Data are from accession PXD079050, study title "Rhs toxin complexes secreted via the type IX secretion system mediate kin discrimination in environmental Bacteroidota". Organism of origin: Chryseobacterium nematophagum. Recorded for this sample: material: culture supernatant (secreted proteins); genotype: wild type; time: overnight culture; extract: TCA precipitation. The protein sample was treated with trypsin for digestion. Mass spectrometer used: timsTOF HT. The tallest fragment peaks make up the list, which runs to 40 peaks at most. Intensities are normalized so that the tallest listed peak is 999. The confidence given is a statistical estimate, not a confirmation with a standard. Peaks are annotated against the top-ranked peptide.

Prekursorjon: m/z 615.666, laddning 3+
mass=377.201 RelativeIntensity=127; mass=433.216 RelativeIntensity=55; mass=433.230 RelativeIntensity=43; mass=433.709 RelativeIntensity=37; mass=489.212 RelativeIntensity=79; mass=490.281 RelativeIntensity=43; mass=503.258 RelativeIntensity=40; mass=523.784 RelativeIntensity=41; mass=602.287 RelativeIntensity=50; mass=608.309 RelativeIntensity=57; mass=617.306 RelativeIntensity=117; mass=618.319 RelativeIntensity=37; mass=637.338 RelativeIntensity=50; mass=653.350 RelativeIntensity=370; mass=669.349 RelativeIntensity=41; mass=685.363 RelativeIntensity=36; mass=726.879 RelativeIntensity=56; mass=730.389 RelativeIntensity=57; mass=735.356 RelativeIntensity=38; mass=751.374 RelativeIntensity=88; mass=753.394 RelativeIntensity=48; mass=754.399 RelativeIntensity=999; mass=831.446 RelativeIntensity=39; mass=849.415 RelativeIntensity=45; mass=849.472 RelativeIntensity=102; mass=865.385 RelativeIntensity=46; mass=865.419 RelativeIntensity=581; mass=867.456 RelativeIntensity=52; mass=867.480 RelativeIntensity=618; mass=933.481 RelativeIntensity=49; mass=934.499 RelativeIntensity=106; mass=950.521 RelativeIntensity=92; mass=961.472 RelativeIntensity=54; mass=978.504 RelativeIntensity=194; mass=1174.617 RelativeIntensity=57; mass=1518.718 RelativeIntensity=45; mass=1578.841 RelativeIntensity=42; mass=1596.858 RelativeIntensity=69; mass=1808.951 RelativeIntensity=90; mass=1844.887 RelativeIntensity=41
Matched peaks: y3 (377.201), b8++ (433.216), int. PYGGN (489.212), y4 (490.281), b5 (637.338), y5 (653.350), b12-H2O++ (669.349), b7 (751.374), y6 (754.399), y15++ (849.472), b8 (865.419), y7 (867.480), b9-NH3 (961.472), b9 (978.504), b11-H2O (1174.617), y14-H2O (1578.841), y14 (1596.858)
Best candidate: FTKPYGGNILTYLTEK 0.99
PTMs: none
Chemical formula: C87H133N19O25
Share of listed intensity explained: 74%
Bond coverage: 10 of 15
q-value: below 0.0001
Precursor neutral mass: 1843.976 Da
Residues whose order the peaks leave open: K3-Y5, T14-K16